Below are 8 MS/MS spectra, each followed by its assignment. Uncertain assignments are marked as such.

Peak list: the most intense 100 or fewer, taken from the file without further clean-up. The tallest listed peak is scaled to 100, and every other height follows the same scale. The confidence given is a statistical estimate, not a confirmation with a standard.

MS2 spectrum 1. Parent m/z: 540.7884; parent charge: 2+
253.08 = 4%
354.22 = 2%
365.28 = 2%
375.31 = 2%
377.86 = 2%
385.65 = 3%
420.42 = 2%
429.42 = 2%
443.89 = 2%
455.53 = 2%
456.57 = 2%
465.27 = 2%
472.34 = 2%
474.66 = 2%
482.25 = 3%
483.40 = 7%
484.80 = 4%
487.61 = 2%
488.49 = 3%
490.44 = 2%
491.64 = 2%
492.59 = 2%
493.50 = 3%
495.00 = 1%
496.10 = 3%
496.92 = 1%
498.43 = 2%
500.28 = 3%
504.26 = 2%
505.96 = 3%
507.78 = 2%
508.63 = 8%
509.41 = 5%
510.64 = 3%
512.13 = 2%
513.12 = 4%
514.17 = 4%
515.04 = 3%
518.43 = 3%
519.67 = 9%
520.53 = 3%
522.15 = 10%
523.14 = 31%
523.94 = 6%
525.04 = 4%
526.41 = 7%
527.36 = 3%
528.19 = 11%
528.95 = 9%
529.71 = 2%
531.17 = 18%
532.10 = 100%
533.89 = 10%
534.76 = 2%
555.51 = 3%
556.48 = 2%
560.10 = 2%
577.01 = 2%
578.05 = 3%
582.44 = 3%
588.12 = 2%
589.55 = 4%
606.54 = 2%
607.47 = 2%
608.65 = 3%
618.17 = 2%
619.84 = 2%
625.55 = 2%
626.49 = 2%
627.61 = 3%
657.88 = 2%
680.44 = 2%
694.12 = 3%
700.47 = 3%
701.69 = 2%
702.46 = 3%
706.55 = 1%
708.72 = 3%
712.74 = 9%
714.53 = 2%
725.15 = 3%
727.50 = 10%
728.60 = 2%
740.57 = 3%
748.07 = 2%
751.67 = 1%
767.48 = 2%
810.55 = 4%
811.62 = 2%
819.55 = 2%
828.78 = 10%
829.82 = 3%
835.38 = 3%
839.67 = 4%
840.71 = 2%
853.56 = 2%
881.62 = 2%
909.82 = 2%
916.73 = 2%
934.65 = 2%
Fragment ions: 555.51 [y5]; 727.50 [y7 +GD]; 828.78 [y8 +T]; 253.08 [b2 +DH]; 526.41 [b5 +TGD]; 835.38 [b8 +VPL]; 934.65 [b9 +V]; 810.55 [y8-H2O]; 532.10 [precursor-H2O 2+]; 527.36 [b5 13C]; 728.60 [y7 13C]; 829.82 [y8 13C]
Suggested sequence: DHTGDVPLVK [75%]

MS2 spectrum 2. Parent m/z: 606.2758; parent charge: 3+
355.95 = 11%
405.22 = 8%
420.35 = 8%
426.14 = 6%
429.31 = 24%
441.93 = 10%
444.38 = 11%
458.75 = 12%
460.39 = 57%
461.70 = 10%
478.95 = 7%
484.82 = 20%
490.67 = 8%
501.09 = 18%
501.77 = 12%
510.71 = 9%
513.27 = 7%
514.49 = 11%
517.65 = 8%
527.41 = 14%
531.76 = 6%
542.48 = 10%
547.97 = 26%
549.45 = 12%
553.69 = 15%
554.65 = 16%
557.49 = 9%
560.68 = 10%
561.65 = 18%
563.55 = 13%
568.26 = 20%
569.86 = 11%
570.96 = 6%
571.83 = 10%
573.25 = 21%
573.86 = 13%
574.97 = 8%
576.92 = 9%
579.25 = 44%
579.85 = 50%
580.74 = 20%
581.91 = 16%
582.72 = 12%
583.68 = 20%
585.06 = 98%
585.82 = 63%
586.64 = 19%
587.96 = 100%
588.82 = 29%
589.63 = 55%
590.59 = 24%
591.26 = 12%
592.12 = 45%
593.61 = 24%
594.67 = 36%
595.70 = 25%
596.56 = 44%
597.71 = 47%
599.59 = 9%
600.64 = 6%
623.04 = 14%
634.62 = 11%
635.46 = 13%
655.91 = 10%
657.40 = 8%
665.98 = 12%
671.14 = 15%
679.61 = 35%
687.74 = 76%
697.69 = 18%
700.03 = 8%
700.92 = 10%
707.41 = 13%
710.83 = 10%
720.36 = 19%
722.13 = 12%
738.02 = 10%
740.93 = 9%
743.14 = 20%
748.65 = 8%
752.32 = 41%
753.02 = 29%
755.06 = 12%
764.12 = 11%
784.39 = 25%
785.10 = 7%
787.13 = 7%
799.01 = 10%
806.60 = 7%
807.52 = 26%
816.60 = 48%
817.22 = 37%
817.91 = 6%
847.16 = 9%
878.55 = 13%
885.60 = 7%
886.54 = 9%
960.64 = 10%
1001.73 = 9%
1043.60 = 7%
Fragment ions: 460.39 [y4]; 573.25 [y5 +I]; 579.85 [y10 2+]; 687.74 [y12 2+ +SQ]; 752.32 [y13 2+ +E]; 816.60 [y14 2+ +E]; 623.04 [b11 2+]; 679.61 [b12 2+ +I]; 426.14 [b4-H2O]; 513.27 [b5-H2O]
Suggested sequence: GKEESQGDEM(ox)HITSPR [55%]

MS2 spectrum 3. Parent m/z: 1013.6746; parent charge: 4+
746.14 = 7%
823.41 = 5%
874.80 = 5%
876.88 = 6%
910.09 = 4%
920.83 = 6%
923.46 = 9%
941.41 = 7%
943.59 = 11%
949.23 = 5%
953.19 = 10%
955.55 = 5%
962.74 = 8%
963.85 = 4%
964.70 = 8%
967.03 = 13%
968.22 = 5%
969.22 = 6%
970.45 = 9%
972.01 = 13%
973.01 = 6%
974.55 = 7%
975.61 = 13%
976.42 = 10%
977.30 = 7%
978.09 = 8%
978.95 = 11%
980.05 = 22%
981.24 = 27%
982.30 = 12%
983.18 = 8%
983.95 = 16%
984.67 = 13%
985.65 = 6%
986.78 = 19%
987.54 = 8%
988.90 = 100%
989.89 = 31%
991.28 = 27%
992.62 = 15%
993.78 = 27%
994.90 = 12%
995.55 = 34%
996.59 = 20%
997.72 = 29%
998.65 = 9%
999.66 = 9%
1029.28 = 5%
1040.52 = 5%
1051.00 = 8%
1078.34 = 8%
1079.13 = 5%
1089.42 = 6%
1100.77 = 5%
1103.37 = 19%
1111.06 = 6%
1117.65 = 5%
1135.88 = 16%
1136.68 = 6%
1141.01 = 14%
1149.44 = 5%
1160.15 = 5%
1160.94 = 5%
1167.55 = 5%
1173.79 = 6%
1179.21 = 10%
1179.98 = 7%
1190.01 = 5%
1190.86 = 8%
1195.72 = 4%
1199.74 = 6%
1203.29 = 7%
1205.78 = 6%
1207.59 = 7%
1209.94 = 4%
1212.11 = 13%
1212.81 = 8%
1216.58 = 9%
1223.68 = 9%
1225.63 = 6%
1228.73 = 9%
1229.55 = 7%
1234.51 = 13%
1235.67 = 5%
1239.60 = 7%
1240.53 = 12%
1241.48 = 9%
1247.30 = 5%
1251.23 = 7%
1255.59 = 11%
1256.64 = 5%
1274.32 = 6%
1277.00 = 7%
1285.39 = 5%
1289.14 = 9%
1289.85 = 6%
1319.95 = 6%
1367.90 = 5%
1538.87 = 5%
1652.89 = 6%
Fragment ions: nothing assigned
Suggested sequence: not identified

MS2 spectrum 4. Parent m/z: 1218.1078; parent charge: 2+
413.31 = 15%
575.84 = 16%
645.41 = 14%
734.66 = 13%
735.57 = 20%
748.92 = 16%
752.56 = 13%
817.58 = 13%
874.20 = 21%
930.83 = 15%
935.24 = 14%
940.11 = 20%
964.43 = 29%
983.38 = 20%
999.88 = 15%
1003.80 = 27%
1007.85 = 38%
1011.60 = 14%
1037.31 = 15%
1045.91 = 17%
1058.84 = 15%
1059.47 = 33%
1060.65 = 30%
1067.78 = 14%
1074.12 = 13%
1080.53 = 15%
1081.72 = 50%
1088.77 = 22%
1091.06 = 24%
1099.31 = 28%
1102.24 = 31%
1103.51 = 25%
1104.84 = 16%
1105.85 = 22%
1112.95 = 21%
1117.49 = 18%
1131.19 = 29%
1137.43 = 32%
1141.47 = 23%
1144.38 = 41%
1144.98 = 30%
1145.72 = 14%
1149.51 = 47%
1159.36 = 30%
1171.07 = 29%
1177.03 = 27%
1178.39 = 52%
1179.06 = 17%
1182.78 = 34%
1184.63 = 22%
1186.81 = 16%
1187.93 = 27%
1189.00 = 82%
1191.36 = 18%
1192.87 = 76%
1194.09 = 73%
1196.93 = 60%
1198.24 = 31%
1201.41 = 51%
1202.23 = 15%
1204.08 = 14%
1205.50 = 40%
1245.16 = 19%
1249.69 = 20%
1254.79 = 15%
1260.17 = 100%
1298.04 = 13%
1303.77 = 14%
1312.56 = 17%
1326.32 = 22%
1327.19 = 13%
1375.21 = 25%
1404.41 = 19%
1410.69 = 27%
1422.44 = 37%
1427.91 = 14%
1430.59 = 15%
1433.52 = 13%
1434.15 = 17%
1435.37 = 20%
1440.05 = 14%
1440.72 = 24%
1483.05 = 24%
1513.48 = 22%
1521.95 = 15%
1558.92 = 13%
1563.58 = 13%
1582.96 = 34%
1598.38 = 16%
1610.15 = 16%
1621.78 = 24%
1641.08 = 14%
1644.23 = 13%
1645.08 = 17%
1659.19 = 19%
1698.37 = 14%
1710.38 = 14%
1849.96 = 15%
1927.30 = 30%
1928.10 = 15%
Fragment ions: nothing assigned
Suggested sequence: not identified

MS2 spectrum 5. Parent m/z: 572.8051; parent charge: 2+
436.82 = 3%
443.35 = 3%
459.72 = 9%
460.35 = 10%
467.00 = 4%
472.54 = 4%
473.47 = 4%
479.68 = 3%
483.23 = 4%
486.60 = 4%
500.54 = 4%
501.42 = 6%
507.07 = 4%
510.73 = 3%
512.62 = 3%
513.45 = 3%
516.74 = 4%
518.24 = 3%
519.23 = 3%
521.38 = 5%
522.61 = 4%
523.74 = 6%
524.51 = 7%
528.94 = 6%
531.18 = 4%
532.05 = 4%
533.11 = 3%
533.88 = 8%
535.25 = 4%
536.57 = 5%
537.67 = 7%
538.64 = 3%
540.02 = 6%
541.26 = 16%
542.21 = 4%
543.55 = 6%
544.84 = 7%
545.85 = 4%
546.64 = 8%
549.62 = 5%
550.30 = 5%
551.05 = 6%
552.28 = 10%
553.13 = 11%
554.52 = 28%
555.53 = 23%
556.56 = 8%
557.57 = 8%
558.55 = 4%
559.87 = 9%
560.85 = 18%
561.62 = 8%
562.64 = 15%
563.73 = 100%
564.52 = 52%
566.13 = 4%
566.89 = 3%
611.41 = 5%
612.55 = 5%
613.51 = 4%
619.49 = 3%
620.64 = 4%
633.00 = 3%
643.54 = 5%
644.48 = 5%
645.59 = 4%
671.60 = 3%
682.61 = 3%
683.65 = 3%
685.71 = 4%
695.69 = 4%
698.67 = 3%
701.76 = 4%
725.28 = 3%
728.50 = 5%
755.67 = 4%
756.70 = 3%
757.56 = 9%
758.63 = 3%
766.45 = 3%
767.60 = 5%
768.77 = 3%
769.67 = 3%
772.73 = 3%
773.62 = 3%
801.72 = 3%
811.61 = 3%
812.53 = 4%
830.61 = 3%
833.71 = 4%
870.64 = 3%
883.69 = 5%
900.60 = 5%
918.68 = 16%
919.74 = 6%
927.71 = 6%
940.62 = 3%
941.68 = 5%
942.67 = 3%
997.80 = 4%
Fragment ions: 541.26 [b6]; 563.73 [precursor-H2O 2+]; 542.21 [b6 13C]
Suggested sequence: MAIGAPLTQDK [30%]

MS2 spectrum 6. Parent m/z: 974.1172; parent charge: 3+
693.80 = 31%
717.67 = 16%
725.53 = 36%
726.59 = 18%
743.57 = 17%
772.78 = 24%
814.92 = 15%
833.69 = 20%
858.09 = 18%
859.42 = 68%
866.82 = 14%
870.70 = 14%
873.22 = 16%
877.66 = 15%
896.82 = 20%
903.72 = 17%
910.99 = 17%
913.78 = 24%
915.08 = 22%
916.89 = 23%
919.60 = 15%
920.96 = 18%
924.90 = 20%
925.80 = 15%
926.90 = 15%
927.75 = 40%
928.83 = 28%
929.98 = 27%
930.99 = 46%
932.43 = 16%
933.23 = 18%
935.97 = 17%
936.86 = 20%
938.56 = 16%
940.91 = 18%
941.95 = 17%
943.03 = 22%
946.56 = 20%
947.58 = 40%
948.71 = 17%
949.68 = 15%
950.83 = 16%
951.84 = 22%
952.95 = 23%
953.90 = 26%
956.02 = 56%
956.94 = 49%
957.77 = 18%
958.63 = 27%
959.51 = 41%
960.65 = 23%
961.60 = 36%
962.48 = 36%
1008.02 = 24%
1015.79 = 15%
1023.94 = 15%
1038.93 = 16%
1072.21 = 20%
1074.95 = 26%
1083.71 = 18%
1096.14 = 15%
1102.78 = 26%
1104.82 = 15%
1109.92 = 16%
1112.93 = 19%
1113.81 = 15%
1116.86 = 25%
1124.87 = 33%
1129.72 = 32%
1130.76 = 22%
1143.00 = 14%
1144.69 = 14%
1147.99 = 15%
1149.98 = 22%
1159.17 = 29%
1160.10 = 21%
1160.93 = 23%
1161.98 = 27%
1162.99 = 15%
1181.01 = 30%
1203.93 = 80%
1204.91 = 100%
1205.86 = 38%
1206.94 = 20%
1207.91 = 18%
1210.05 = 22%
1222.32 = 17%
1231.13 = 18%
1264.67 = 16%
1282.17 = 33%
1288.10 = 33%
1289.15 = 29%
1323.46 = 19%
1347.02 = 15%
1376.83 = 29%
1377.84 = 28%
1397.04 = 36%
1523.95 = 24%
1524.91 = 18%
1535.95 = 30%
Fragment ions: nothing assigned
Suggested sequence: unknown

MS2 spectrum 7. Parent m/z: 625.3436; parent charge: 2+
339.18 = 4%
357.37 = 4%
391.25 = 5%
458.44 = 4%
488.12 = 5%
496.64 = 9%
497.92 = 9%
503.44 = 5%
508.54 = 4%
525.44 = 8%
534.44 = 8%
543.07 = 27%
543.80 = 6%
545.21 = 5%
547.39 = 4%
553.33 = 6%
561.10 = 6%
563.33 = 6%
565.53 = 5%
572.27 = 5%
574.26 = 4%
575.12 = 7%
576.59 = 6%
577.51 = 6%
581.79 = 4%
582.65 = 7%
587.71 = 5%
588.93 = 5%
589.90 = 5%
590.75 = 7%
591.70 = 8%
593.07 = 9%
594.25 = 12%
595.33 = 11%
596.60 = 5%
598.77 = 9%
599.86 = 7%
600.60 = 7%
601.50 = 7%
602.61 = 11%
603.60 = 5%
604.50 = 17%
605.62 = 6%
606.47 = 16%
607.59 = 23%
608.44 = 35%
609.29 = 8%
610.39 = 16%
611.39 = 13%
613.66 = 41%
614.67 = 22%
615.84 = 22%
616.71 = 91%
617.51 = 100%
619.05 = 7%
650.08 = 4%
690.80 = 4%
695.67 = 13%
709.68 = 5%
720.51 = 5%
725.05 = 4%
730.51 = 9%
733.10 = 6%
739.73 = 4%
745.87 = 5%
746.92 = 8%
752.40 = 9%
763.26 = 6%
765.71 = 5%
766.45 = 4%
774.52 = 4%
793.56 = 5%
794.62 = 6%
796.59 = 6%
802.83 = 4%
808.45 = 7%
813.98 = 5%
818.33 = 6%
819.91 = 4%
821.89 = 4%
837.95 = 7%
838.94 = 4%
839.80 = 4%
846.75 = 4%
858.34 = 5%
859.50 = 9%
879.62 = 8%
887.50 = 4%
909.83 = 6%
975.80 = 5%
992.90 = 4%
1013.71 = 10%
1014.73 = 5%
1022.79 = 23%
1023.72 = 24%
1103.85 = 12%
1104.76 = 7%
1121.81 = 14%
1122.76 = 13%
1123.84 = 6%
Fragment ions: 1022.79 [y8]; 1121.81 [y9 +V]; 1103.85 [b9]; 730.51 [b6-NH3]
Suggested sequence: KVYNELNLEK [70%]

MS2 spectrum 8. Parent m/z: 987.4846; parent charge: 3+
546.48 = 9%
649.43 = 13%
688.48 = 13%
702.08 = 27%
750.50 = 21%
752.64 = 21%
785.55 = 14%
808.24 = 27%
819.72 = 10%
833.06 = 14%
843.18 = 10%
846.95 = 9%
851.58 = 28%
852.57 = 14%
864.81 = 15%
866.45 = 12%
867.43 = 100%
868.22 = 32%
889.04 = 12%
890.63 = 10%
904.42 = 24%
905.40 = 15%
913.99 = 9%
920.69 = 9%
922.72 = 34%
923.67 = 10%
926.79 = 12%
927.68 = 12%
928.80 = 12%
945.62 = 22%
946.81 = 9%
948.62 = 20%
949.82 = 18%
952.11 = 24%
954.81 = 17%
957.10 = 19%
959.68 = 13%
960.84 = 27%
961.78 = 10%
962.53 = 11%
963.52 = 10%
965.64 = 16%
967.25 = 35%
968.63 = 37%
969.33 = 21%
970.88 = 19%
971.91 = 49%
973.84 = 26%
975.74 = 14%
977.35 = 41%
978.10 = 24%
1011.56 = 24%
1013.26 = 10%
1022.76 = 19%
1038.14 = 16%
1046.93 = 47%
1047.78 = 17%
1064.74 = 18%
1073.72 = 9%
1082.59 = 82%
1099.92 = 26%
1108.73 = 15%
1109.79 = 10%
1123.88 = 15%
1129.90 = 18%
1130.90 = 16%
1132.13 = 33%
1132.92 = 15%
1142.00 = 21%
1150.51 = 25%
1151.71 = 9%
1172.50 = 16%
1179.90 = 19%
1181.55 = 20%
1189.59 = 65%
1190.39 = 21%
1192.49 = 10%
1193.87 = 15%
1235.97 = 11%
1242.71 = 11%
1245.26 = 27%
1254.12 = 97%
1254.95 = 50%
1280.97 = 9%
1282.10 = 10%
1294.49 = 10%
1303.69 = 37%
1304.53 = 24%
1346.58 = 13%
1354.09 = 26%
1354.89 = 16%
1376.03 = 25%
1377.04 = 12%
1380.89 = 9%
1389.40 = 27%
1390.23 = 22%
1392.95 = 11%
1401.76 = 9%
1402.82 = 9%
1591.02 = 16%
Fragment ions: nothing assigned
Suggested sequence: no peptide assigned

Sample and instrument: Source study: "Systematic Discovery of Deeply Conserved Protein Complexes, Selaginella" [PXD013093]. Organism of origin: Selaginella moellendorffii. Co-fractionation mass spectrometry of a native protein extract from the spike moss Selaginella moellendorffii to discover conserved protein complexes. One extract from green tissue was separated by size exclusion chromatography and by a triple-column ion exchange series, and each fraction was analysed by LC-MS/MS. The digestion used trypsin. Run on Orbitrap Fusion Lumos. Fragment tolerance: 0.5 m/z.